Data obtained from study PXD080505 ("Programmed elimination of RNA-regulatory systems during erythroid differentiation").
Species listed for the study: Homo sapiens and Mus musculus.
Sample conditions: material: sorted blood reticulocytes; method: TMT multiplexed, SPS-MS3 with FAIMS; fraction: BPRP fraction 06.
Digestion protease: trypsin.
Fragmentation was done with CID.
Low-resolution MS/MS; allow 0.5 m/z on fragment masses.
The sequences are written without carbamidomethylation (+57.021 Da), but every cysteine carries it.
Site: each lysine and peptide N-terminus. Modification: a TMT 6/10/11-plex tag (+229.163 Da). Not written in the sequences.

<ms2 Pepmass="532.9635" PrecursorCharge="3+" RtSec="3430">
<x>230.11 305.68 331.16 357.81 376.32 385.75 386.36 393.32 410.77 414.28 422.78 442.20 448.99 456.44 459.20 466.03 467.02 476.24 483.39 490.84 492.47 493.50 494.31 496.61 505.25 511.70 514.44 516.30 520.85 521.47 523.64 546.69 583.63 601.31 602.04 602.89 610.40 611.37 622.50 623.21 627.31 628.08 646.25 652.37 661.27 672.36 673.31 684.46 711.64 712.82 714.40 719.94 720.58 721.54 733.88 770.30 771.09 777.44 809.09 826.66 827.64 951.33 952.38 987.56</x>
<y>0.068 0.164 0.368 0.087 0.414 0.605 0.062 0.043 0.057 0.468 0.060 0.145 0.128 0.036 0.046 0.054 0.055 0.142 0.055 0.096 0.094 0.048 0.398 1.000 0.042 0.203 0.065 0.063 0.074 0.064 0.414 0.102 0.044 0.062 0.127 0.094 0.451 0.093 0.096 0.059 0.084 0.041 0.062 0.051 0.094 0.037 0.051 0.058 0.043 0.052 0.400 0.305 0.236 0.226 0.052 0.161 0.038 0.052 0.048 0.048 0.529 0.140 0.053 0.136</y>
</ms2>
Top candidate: ELELLCSM(ox)K (99%)
Mods: oxidation on M8
Formula: C63[13C]8H123N13[15N]2O21S2
Share of listed intensity explained: 49%
Residues the ladder does not order: E1-E3
Matched peaks: 376.32: y1; 523.64: y2; 610.40: y3; 305.68: y3(2+); 770.30: y4; 385.75: y4(2+); 442.20: y5(2+); 601.31: b3; 714.40: b4; 357.81: b4(2+); 827.64: b5; 414.28: b5(2+); 987.56: b6; 494.31: b6(2+); 331.16: a1